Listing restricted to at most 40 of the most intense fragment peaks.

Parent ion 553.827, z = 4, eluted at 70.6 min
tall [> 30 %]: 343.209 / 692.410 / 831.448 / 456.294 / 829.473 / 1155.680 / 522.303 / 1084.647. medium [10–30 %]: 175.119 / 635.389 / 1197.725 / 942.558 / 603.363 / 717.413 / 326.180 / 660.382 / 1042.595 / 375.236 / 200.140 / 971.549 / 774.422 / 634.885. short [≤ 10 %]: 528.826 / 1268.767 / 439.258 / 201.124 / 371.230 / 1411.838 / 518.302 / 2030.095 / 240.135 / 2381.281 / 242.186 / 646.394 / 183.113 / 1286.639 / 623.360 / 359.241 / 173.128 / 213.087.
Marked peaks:
* 175.119 = y(1)
* 213.087 = int. PD
* 242.186 = b(2)
* 326.180 = y(3)-NH3
* 343.209 = y(3)
* 371.230 = b(3)
* 439.258 = int. PDLI
* 456.294 = y(4)
* 518.302 = b(4)
* 603.363 = y(5)
* 634.885 = b(11)^2
* 646.394 = b(5)
* 660.382 = y(6)
* 774.422 = y(8)
* 831.448 = y(9)
* 971.549 = b(8)
* 1084.647 = b(9)
* 1197.725 = b(10)
* 1268.767 = b(11)
Candidate: IKEFKPDLIIAIGGGGFIPAR
Confidence: secure
Formula: C105H170N26O26
Theoretical neutral mass: 2211.2780 Da
Cleavages seen: 15 of 20
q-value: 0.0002
Source protein: Hypoxanthine phosphoribosyltransferase (HPT1, A0A1D8PGN7)
Protein's organism: Candida albicans
Neutral mass: 2211.279 Da
Order not fixed by the main ion series: I1-K2, P6-L8, P19-A20

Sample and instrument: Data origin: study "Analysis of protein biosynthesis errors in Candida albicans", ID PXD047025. Source organism: Candida albicans. The protease here was trypsin. Instrument: Q Exactive.